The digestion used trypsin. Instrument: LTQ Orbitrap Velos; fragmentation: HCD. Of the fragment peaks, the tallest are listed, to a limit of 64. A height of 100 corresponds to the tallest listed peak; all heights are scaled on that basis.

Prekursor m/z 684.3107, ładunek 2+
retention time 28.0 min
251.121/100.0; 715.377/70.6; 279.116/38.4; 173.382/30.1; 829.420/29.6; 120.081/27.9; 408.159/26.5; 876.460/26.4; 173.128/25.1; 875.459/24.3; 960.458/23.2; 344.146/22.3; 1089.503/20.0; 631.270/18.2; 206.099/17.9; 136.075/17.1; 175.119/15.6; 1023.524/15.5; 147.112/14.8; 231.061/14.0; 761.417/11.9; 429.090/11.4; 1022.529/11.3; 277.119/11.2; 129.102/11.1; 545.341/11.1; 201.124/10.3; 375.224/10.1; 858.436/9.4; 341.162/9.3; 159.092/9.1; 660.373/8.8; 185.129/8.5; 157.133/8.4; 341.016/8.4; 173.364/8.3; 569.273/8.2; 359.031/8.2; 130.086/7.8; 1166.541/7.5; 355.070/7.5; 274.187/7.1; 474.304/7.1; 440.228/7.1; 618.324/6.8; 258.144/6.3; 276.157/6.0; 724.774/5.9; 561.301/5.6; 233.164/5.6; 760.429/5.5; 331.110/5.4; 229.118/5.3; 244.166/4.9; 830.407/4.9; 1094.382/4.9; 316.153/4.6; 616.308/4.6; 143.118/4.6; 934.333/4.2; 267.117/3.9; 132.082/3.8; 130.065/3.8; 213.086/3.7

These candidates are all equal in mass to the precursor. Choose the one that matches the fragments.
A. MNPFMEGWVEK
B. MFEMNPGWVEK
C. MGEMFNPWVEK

The answer is B.

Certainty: 99%
Annotated peaks: 120.081 imm. F, 129.102 y1-18, 130.086 y1-17, 147.112 y1, 159.092 imm. W, 201.124 VE-28 internal, 229.118 VE internal, 251.121 a2, 258.144 y2-18, 276.157 y2, 277.119 FE internal, 279.116 b2, 341.162 PGW internal, 375.224 y3, 408.159 b3, 440.228 PGWV internal, 561.301 y4, 569.273 PGWVE internal, 618.324 y5, 715.377 y6, 829.420 y7, 960.458 y8, 1089.503 y9